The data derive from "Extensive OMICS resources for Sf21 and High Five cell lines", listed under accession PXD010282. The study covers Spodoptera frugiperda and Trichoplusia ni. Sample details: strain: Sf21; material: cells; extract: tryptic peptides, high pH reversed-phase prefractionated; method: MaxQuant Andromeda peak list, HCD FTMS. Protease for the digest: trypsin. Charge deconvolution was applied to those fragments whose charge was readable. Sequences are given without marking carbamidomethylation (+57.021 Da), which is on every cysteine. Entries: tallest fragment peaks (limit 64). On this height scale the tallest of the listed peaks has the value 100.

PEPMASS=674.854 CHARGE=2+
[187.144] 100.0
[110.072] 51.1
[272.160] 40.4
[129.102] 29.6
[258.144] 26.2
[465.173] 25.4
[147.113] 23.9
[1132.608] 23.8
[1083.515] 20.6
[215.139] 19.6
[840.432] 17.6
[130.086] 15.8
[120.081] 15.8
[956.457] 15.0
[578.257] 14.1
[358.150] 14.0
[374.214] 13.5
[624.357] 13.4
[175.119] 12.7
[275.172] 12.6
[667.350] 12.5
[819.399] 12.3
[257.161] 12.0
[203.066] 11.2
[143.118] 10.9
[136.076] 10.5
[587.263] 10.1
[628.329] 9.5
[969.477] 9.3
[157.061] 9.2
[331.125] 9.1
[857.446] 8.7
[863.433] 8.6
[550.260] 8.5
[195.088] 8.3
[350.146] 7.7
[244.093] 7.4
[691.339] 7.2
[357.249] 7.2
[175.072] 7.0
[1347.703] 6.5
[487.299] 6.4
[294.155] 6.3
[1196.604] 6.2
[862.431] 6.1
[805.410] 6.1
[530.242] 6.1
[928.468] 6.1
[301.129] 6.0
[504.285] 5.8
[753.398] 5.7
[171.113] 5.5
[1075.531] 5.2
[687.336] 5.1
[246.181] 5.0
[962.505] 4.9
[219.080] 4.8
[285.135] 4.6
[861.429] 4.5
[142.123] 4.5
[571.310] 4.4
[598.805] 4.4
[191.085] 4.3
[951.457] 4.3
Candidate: [-17.0265]-QTHDIIQHFVK, 99%
Modifications: cyclisation to pyroglutamate on the N-terminus
Monoisotopic mass: 1347.6935 Da
Explained intensity: 29%
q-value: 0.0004
Residues the ladder does not order: Q1-H3
Explained peaks: 110.07 imm H | 120.08 imm F | 129.10 y1-H2O | 130.09 y1-NH3 | 147.11 y1 | 246.18 y2 | 350.15 b3 | 465.17 b4 | 550.26 a5 | 578.26 b5 | 691.34 b6 | 819.40 b7 | 928.47 a8 | 956.46 b8